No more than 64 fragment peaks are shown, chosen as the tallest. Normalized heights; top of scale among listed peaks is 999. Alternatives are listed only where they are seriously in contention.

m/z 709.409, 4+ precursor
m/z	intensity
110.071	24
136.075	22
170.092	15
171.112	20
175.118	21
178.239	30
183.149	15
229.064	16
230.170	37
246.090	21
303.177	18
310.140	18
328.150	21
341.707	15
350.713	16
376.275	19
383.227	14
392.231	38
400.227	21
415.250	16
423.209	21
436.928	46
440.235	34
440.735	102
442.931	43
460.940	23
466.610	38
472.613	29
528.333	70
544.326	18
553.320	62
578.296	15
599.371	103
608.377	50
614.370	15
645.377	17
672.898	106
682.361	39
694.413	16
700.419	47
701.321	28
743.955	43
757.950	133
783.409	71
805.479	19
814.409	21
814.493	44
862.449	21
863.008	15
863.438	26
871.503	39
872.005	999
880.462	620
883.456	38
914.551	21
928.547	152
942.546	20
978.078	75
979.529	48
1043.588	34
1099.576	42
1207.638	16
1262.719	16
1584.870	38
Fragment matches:
immonium H	110.071
GL internal	171.112
y1	175.118
tag ion	230.170
y2	303.177
PTE-H2O internal	310.140
PTE internal	328.150
b3	415.250
y3-NH3	423.209
y3	440.235
y7++	440.735
b4	528.333
GK[TMT6plex]E internal	544.326
y4	553.320
PTEIH internal	578.296
b5	599.371
b9++	608.377
TGK[TMT6plex]E internal	645.377
b10++	672.898
y5	682.361
b6	700.419
b12++	757.950
y6	783.409
b13-H2O++	805.479
b13++	814.493
y7-H2O	862.449
y7-NH3	863.438
b14++	872.005
y7	880.462
b15++	928.547
b16++	978.078
y8	979.529
y10	1207.638
Sequences that fit:
1. [TMT6plex]-AGGLATTGK[TMT6plex]EAVLDIVPTEIHQR, probability 99%
Modified residues: a TMT 6/10/11-plex tag on the N-terminus and a TMT 6/10/11-plex tag on K9 | Formula: C119[13C]8H214N32[15N]2O38 | Calculated monoisotopic mass: 2833.6067 Da | Explained intensity: 79% | Bond coverage: 17 of 22 | Precursor neutral mass: 2833.607 Da | Residues whose order the peaks leave open: A1-G3, T7-K9, A11-V12

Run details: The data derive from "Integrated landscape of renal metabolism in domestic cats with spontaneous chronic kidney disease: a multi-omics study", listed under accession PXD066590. This one is from Felis catus. Experimental condition: material: kidney medulla. Proteins were digested with trypsin. Spectra were acquired on Orbitrap Fusion Lumos.